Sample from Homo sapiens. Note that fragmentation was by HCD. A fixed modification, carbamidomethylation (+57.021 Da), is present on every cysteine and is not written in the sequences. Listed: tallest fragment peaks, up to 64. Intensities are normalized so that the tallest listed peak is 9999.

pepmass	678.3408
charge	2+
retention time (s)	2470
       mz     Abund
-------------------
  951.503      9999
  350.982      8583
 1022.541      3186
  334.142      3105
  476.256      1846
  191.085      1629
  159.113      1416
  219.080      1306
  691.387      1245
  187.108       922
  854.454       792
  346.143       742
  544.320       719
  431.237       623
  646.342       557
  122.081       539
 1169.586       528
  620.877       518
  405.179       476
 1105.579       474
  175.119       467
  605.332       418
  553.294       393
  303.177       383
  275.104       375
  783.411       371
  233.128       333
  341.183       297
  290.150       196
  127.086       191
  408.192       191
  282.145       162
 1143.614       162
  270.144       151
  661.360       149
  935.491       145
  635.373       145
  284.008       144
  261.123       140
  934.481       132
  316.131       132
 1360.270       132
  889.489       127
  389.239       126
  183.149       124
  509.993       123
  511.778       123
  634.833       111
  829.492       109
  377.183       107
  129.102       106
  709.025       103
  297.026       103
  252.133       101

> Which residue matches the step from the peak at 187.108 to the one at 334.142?
A residue mass of 147.035, that of methionine (M) with oxidation, matches the observed gap of 147.034.

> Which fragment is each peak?
y7 951.503, y8 1022.541, b3 334.142, y7^2 476.256, internal M[Oxidation]A-CO 191.085, a2 159.113, internal M[Oxidation]A 219.080, y5 691.387, b2 187.108, y6 854.454, y4 544.320, y3 431.237, p-CH4SO^2 646.342, y9 1169.586, b4 405.179, y9-CH4SO 1105.579, y1 175.119, y2 303.177, internal PY-CO 233.128, b4-CH4SO 341.183, internal PYF 408.192, b3-CH4SO 270.144, y7-NH3+i 935.491, internal PY 261.123, y7-NH3 934.481, b3-H2O 316.131, y8^2 511.778, y10^2 634.833, a4 377.183

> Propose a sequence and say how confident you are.
* SVM[Oxidation]APYFLQQR (near certain)

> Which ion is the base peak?
For m/z 951.503, the assignment is y7: the last 7 residues (PYFLQQR), charge 1+.

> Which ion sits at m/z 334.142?
m/z 334.142 is due to b3, that is, the first 3 residues (SVM), charge 1+.

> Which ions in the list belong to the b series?
b2, b3 and b4.